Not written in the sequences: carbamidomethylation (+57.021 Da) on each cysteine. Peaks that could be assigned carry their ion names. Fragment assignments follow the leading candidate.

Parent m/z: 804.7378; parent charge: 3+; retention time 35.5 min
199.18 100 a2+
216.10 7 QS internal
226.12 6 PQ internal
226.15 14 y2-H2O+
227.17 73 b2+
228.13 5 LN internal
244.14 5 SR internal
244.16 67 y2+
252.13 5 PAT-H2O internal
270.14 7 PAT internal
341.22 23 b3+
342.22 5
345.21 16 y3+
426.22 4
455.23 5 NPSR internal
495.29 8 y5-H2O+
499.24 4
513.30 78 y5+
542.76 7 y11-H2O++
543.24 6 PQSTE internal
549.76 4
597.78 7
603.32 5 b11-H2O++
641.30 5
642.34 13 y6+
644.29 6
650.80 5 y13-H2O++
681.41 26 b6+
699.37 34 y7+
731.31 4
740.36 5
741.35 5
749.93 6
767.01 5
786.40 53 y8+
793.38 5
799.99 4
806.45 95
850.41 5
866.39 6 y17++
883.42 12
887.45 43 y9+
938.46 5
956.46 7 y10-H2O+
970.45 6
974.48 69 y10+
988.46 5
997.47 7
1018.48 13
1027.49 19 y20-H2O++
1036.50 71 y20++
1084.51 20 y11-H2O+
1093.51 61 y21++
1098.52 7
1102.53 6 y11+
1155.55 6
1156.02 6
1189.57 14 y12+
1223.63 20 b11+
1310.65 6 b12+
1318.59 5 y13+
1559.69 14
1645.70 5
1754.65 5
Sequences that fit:
- LLNPSRPQSTESQSTSGEPATPK (prob. 99%)
Molecular formula: C100H166N30O39
Monoisotopic mass: 2411.1928 Da
Explained intensity: 78%
Cleavages seen: 14 of 22
Taxon: Homo sapiens
Neutral mass: 2411.192 Da
Stretches of unproven order: P4-R6, P7-T10, P19-A20, P22-K23

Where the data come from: The biological source of the sample is Homo sapiens. The sample: strain: SNU175. The protein sample was treated with trypsin for digestion. Fragmentation was done with HCD.